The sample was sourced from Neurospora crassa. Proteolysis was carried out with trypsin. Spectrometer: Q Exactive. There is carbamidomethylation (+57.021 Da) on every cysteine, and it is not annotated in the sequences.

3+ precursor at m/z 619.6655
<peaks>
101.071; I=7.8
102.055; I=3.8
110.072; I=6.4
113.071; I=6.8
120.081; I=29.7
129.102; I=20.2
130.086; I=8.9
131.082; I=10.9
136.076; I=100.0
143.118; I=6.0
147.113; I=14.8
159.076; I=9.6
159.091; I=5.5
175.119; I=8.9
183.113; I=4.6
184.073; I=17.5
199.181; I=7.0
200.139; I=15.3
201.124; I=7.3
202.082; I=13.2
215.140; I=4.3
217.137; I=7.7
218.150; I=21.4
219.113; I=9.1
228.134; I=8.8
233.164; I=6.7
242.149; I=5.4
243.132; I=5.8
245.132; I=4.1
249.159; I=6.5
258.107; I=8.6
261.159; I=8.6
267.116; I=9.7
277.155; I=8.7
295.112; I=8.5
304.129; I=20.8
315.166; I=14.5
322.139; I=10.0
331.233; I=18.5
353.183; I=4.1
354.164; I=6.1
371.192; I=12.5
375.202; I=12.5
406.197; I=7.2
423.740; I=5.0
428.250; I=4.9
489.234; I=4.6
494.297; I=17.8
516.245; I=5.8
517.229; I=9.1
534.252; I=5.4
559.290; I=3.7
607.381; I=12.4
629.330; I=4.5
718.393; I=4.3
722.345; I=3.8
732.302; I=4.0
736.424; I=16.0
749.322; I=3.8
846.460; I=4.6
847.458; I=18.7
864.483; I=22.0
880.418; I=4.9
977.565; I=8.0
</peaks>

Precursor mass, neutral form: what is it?
That works out to 1855.975 Da: (m/z − 1.00728) × 3.

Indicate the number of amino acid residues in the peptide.
Peptide length = 16 residues.

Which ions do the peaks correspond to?
immonium Q = 101.071; immonium E = 102.055; y(1)-H2O = 129.102; y(1)-NH3 = 130.086; a(2) = 131.082; immonium Y = 136.076; y(1) = 147.113; b(2) = 159.076; SN-H2O internal = 184.073; y(2)-H2O = 200.139; y(2)-NH3 = 201.124; SN internal = 202.082; EL-CO internal = 215.140; ML-CO internal = 217.137; y(2) = 218.150; NL internal = 228.134; LQ internal = 242.149; EL internal = 243.132; ML internal = 245.132; LY-CO internal = 249.159; QE internal = 258.107; YM-CO internal = 267.116; LY internal = 277.155; YM internal = 295.112; b(3)-H2O = 304.129; LSN internal = 315.166; b(3) = 322.139; y(3) = 331.233; LQE-H2O internal = 353.183; LQE internal = 371.192; ELY internal = 406.197; y(7)-H2O++ = 423.740; LSNL internal = 428.250; y(4) = 494.297; QELY internal = 534.252; y(5) = 607.381; y(6) = 736.424; b(7)-H2O = 749.322; y(7)-NH3 = 847.458; y(7) = 864.483; b(8) = 880.418; y(8) = 977.565

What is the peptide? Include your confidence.
GTYMLSNLLQELYLAK
Assignment confidence: secure, 99%
Runners-up: -

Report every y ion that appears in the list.
y1, y2, y3, y4, y5, y6, y7 and y8.

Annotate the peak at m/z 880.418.
m/z 880.418 corresponds to b(8), i.e. the first 8 residues (GTYMLSNL), charge 1+.

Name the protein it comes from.
Cytosolic neutral trehalase (treB, O42783), residues 133 to 148.